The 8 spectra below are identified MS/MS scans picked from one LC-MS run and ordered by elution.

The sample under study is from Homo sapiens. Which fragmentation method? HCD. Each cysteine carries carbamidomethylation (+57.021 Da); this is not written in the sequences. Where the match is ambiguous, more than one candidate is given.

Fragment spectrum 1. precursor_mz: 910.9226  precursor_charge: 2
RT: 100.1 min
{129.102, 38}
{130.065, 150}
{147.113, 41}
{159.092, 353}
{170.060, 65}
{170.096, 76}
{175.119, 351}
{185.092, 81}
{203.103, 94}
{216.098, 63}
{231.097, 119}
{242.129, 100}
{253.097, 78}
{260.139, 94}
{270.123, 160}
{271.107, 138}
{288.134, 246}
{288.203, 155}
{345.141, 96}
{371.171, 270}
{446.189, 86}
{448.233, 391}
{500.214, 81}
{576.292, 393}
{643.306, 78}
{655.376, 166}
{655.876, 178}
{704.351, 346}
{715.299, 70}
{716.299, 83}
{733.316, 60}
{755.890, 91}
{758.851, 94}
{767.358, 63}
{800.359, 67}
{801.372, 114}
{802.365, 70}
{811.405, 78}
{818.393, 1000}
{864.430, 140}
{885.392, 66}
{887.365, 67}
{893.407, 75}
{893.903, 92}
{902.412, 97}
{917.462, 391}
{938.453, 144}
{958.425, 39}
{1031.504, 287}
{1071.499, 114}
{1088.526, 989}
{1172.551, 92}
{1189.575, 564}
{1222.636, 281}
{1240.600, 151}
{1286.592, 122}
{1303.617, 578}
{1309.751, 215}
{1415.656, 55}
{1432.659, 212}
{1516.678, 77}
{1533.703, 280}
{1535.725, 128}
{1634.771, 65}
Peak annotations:
y1	175.119
y2	288.203
y3	448.233
y4	576.292
y5	704.351
y6	818.393
y7	917.462
y8	1031.504
y9	1088.526
y10	1189.575
y11	1303.617
y12	1432.659
y13	1533.703
y13^2	767.358
b2	288.134
b6	733.316
y6-NH3	801.372
y9-NH3	1071.499
y10-NH3	1172.551
y11-NH3	1286.592
y11-H2O^2	643.306
y13-NH3	1516.678
y13-NH3^2	758.851
b2-H2O	270.123
b3-H2O	371.171
b4-H2O	500.214
b6-H2O	715.299
a2	260.139
precursor-NH3^2	902.412
int(TT-H2O)	185.092
int(TT)	203.103
int(NT)	216.098
int(TE)	231.097
int(TEN)	345.141
int(TTEN)	446.189
Imm-W	159.092
Best candidate: WTTENTGNVNQQCIR, almost certain, 99%
Elemental formula: C74H117N25O27S | Theoretical neutral mass: 1819.8271 Da | Protein: cGMP-specific 3',5'-cyclic phosphodiesterase (PDE5A, O76074) | Location: 435-449

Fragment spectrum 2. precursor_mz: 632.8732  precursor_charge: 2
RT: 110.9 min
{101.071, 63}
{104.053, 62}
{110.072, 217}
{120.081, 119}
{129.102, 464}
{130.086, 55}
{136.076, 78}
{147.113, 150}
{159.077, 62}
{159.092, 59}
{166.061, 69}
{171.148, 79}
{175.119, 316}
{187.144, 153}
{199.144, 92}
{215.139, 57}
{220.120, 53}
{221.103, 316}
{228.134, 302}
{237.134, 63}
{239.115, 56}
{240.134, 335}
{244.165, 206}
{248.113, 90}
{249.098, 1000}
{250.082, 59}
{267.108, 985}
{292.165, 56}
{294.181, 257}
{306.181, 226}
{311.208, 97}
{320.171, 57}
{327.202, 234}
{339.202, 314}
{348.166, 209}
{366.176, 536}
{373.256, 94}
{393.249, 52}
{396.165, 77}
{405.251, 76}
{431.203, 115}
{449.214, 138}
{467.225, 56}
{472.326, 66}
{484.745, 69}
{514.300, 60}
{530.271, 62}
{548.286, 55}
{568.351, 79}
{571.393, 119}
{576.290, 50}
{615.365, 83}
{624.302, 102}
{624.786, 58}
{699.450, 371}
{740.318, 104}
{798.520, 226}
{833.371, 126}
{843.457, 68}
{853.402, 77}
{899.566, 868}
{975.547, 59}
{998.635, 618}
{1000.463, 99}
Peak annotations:
y1	175.119
y3	373.256
y4	472.326
y5	571.393
y6	699.450
y7	798.520
y8	899.566
y9	998.635
y10^2	568.351
b2	267.108
b3	366.176
b4	467.225
b2-H2O	249.098
b3-H2O	348.166
b4-H2O	449.214
b5-H2O	548.286
a2	239.115
int(VV-CO)	171.148
int(VV)	199.144
int(VQ)	228.134
int(HV)	237.134
int(VQV)	327.202
Imm-Q	101.071
Imm-H	110.072
Best candidate: EHVTVQVVVVR, almost certain, 99%
Elemental formula: C56H97N17O16 | Theoretical neutral mass: 1263.7299 Da | Protein: Beta-parvin (PARVB, Q9HBI1) | Location: 201-211

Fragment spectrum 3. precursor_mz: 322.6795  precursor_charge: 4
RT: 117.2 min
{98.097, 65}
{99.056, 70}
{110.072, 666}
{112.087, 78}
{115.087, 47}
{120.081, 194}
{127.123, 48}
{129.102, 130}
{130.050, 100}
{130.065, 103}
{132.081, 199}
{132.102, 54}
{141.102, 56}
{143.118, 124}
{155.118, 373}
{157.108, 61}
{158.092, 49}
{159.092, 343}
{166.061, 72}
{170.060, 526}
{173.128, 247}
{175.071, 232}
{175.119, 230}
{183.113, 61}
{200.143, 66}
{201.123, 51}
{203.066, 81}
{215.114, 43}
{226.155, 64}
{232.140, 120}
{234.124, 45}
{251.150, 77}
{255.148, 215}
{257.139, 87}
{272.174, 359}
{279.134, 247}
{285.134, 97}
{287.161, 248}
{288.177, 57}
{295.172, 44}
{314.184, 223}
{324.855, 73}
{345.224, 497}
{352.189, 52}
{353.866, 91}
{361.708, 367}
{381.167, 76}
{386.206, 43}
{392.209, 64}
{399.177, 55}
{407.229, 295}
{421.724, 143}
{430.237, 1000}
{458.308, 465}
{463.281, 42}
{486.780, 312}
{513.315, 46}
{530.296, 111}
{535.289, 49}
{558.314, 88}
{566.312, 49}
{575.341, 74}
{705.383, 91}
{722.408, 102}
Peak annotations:
y1	175.119
y2	272.174
y4	575.341
y4^2	288.177
y5	722.408
y5^2	361.708
y6^2	430.237
y6^3	287.161
y7^2	486.780
y7^3	324.855
y8^2	530.296
y8^3	353.866
y9^3	392.209
y1-H2O	157.108
y1-NH3	158.092
y2-NH3	255.148
y4-NH3	558.314
y5-NH3	705.383
y6-NH3^2	421.724
a2	201.123
int(DS-CO)	175.071
int(DS)	203.066
int(IH)	251.150
int(HF-CO)	257.139
int(HF)	285.134
Imm-H	110.072
Imm-R-NH3	112.087
Imm-F	120.081
Best candidate: LDSIHFFRPR, almost certain, 99%
Elemental formula: C60H90N18O14 | Theoretical neutral mass: 1286.6884 Da | Protein: CREB-binding protein (CREBBP, Q92793) | Location: 1434-1443

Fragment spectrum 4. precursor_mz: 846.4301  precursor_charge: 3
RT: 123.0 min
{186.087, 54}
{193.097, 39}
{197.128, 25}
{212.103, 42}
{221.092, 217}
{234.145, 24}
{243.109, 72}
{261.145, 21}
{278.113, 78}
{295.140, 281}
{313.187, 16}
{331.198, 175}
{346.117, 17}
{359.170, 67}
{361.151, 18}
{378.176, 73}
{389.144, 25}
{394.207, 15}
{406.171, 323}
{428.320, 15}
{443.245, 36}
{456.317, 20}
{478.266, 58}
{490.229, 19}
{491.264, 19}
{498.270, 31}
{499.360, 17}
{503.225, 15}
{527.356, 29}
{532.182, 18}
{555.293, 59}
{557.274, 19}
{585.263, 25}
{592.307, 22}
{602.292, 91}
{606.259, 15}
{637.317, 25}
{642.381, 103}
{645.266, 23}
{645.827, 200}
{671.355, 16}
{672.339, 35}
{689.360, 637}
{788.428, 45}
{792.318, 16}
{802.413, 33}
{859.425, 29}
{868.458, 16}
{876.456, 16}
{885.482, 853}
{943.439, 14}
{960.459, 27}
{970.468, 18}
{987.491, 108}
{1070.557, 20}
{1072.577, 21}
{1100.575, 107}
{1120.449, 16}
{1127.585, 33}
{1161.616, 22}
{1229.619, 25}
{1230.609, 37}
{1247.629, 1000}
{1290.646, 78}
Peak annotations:
y2	234.145
y3	331.198
y4	478.266
y5	592.307
y6	689.360
y7	788.428
y8	885.482
y8^2	443.245
y10	1070.557
y11	1127.585
y12	1290.646
y12^2	645.827
y3-H2O	313.187
y6-H2O	671.355
y6-NH3	672.339
y8-NH3	868.458
y9-H2O^2	498.270
y11-H2O^2	555.293
y12-NH3^2	637.317
b11-NH3	1230.609
int(GQ)	186.087
int(YG-CO)	193.097
int(PV)	197.128
int(PN)	212.103
int(YG)	221.092
int(GGQ)	243.109
int(YGG)	278.113
int(PNF)	359.170
int(YGGQ)	406.171
int(PGAYT)	490.229
Best candidate: [+43.0058]-LCPGAYTVTIKYGGQPVPNFPSK, highly likely, 90%
Elemental formula: C116H177N29O33S | Theoretical neutral mass: 2536.2784 Da | Protein: Filamin-A (FLNA, P21333) | Location: 1224-1246

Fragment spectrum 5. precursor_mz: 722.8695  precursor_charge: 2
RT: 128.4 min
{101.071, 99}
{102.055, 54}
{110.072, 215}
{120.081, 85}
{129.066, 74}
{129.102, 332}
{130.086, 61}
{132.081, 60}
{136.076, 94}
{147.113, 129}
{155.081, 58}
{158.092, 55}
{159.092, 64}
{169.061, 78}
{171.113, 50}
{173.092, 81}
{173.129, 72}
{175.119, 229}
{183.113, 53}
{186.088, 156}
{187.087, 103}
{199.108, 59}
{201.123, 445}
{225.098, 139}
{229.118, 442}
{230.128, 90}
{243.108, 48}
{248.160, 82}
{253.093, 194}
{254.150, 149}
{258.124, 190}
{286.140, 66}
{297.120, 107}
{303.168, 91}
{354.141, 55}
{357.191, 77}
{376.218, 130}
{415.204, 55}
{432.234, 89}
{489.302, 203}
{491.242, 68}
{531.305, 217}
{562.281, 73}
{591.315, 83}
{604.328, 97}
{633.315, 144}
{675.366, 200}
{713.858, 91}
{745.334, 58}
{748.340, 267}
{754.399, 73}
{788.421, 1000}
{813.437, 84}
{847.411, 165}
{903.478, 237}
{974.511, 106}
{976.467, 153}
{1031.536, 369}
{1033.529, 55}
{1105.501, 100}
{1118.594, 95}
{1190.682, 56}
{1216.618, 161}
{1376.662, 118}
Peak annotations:
y1	147.113
y2	248.160
y4	376.218
y5	489.302
y6	604.328
y7	675.366
y9	903.478
y10	974.511
y11	1031.536
y13	1216.618
b2	229.118
b3	286.140
y1-H2O	129.102
y1-NH3	130.086
a2	201.123
precursor-H2O^2	713.858
int(GQG)	243.108
Imm-Q	101.071
Imm-E	102.055
Best candidate: VEGQGADLADLGATK, almost certain, 99%
Elemental formula: C60H101N17O24 | Theoretical neutral mass: 1443.7205 Da | Protein: EMILIN-1 (EMILIN1, Q9Y6C2) | Location: 668-682

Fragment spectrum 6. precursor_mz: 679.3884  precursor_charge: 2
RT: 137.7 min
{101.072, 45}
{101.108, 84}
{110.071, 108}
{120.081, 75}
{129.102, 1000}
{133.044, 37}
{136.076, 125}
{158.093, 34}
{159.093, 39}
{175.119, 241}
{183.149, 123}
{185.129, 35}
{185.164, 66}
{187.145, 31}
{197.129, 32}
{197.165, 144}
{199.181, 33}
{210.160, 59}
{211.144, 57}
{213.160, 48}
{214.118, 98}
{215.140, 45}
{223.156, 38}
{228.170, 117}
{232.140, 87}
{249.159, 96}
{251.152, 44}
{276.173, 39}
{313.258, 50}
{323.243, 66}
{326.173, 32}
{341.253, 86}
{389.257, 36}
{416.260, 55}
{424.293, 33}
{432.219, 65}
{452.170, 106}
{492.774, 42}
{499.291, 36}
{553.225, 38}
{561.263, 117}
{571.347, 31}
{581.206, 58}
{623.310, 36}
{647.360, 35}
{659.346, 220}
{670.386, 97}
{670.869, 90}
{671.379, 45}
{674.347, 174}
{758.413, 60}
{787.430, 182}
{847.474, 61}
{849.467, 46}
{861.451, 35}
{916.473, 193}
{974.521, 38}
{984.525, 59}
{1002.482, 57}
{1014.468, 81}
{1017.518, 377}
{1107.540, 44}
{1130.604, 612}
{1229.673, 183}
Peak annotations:
y1	175.119
y3	432.219
y4	561.263
y5	674.347
y6	787.430
y7	916.473
y8	1017.518
y9	1130.604
y10	1229.673
b2	228.170
b3	341.253
b5	571.347
y1-NH3	158.093
b2-H2O	210.160
b2-NH3	211.144
b3-H2O	323.243
b4-H2O	424.293
a1	101.108
a3	313.258
precursor-H2O^2	670.386
precursor-NH3^2	670.869
int(VL-CO)	185.164
int(LT-CO)	187.145
int(LT-H2O)	197.129
int(VL)	213.160
int(LT)	215.140
Imm-Q	101.072
Best candidate: KVLTELLEQER, almost certain, 99%
Elemental formula: C59H104N16O20 | Theoretical neutral mass: 1356.7613 Da | Protein: Treacle protein (TCOF1, Q13428) | Location: 1317-1327

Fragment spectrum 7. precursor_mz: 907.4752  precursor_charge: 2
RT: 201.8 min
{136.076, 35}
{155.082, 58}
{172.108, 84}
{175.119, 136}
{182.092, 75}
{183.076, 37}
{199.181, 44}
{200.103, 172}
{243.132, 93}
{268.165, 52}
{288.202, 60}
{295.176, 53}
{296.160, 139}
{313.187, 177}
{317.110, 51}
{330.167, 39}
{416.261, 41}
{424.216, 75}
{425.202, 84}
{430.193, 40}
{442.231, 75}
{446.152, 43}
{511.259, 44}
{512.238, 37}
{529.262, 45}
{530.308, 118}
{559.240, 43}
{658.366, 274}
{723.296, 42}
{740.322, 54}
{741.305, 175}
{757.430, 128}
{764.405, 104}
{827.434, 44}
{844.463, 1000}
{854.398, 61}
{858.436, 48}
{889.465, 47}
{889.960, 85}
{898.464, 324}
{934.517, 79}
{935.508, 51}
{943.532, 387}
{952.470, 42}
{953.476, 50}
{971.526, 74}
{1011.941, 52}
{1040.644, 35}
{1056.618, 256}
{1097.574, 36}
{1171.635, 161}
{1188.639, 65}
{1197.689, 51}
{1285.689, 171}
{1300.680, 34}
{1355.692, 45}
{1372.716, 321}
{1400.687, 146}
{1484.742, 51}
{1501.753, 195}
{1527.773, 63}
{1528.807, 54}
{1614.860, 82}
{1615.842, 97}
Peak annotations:
y1	175.119
y2	288.202
y3	416.261
y4	530.308
y5	658.366
y6	757.430
y7	844.463
y8	943.532
y9	1056.618
y10	1171.635
y11	1285.689
y12	1372.716
y13	1501.753
y14	1614.860
b2	200.103
b3	313.187
b4	442.231
b5	529.262
y7-NH3	827.434
y12-NH3	1355.692
y13-NH3	1484.742
b2-H2O	182.092
b2-NH3	183.076
b3-H2O	295.176
b3-NH3	296.160
b4-H2O	424.216
b4-NH3	425.202
b5-H2O	511.259
b5-NH3	512.238
b7-H2O	740.322
b7-NH3	741.305
b8-NH3	854.398
b9-H2O	952.470
a2	172.108
precursor-H2O^2	898.464
int(LE)	243.132
int(SND)	317.110
int(LES)	330.167
int(SNDL)	430.193
int(ESND)	446.152
b9-H2O 13C	953.476
Best candidate: QALESNDLVSVQNQLR, almost certain, 99%
Elemental formula: C75H128N24O28 | Theoretical neutral mass: 1812.9330 Da | Protein: Ras GTPase-activating-like protein IQGAP2 (IQGAP2, Q13576) | Location: 380-395

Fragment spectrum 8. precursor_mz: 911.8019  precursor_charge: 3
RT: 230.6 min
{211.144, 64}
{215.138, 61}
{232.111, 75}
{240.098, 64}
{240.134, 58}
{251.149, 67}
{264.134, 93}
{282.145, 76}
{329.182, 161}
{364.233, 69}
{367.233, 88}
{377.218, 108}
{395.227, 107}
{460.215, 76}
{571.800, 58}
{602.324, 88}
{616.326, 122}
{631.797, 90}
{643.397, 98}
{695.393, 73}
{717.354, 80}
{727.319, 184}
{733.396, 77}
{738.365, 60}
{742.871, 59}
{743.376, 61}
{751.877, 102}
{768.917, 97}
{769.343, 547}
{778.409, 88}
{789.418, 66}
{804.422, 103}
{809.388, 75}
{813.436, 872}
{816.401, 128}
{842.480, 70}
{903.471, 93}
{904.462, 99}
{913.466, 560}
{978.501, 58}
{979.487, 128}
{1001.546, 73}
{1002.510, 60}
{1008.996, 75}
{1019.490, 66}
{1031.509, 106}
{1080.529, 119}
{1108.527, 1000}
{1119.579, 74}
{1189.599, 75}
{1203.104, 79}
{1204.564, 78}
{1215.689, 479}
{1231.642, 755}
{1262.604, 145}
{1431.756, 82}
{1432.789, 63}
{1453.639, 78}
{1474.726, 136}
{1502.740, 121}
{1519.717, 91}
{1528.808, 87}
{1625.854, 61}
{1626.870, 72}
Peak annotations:
y4	329.182
y9	778.409
y13	1231.642
y13^2	616.326
y15	1431.756
y16	1528.808
y17	1625.854
y17^2	813.436
b4	460.215
b7	769.343
b9	979.487
b10	1108.527
b14	1502.740
b14^2	751.877
b18^2	978.501
b23^2	1203.104
y17-H2O^2	804.422
b14-H2O^2	742.871
a10	1080.529
int(PL)	211.144
int(PAA)	240.134
int(PPS-H2O)	264.134
int(PPS)	282.145
int(PPSL)	395.227
b14-H2O^2 13C	743.376
y17 13C	1626.870
Best candidate: TSDRPPDPLEPPSLPAERPGPPTPAAA, highly likely, 90%
Elemental formula: C120H189N33O40 | Theoretical neutral mass: 2732.3770 Da | Protein: Mitochondrial antiviral-signaling protein (MAVS, Q7Z434) | Location: 99-125